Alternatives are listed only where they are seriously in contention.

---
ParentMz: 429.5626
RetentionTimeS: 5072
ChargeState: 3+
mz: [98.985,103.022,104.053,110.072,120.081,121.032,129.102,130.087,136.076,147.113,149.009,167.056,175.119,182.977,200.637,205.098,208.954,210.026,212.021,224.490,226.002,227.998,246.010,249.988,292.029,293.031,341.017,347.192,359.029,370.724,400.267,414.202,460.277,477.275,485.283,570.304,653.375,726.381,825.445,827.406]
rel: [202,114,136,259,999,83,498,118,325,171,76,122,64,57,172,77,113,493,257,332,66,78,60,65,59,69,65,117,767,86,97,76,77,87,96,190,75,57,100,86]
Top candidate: FGEKVEHIAEK (0.99)
Mods: none
Formula: C58H91N15O18
Calculated monoisotopic mass: 1285.6667 Da
Mass error: -0.5 ppm
Share of listed intensity explained: 41%
Cleavages seen: 8 of 10
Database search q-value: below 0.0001
Peak identities:
  110.072 Imm-H
  120.081 Imm-F
  129.102 y1-H2O
  130.087 y1-NH3
  147.113 y1
  205.098 b2
  347.192 y3
  414.202 b7²⁺
  460.277 y4
  477.275 y8²⁺
  570.304 y10²⁺
  726.381 y6
  825.445 y7
  827.406 b7

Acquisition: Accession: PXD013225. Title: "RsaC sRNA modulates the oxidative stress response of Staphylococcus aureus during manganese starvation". The sample was obtained from Staphylococcus aureus. Recorded for this sample: material: cytoplasmic proteins; method: label-free nanoLC-MS/MS. Proteolytic enzyme: trypsin.